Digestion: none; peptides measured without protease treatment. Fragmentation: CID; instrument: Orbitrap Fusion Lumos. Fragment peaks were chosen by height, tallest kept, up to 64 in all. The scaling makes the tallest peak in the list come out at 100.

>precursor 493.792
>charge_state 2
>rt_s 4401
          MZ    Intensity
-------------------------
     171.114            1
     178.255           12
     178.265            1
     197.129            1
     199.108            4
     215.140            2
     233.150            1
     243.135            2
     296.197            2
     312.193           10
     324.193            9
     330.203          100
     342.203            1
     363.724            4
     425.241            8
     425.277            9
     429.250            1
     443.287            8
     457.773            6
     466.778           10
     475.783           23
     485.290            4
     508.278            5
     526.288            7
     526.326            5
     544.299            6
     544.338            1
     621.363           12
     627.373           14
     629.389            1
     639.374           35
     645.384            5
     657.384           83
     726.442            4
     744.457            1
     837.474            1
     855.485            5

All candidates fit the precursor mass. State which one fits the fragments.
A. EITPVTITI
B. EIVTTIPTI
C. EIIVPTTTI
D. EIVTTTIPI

Select B (EIVTTIPTI).

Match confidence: high
Interpreted peaks: 330.203 y3; 657.384 b6; 639.374 b6-18; 627.373 y6-18; 312.193 y3-18; 425.277 y4-18; 324.193 b3-18; 425.241 b4-18; 443.287 y4; 526.288 b5-18; 544.299 b5; 526.326 y5-18; 855.485 b8; 645.384 y6; 726.442 y7-18; 199.108 internal PT; 215.140 a2; 243.135 b2; 837.474 b8-18; 744.457 y7; 233.150 y2; 342.203 b3; 171.114 internal PT-28; 544.338 y5; 629.389 a6